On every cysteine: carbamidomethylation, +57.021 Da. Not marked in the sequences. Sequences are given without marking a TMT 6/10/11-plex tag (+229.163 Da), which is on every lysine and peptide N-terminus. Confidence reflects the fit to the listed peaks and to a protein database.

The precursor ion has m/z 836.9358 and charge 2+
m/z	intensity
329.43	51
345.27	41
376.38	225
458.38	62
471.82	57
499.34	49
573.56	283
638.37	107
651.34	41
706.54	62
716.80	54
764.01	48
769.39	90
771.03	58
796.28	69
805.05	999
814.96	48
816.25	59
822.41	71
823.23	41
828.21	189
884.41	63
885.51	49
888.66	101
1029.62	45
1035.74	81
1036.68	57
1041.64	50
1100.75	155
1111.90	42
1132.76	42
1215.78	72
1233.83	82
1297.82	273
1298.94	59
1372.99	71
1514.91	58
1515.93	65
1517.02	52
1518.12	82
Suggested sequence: VEDAM[Oxidation]LMFDK (60%) or VEDAMLM[Oxidation]FDK (35%)
The doubt is over which residue is modified.
Observed mass: 1671.857 Da
Ion assignments for the first candidate:
ion	m/z
b1	329.43
y1	376.38
b2	458.38
b3	573.56
y3	638.37
y4	769.39
precursor-18^2+	828.21
y6	1029.62
b7	1035.74
b7 isotope	1036.68
y7	1100.75
y8	1215.78
b9	1297.82
b9 isotope	1298.94

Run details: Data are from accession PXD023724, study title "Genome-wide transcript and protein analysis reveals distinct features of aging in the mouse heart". Derived from Mus musculus. Sample details: strain: Diversity Outbred; material: heart; mixed in run: 10 mice of ages 6, 12 and 18 months, both sexes. The proteins had been digested by trypsin. Acquired on Orbitrap Fusion with CID. Fragment m/z values are accurate only to about 0.5.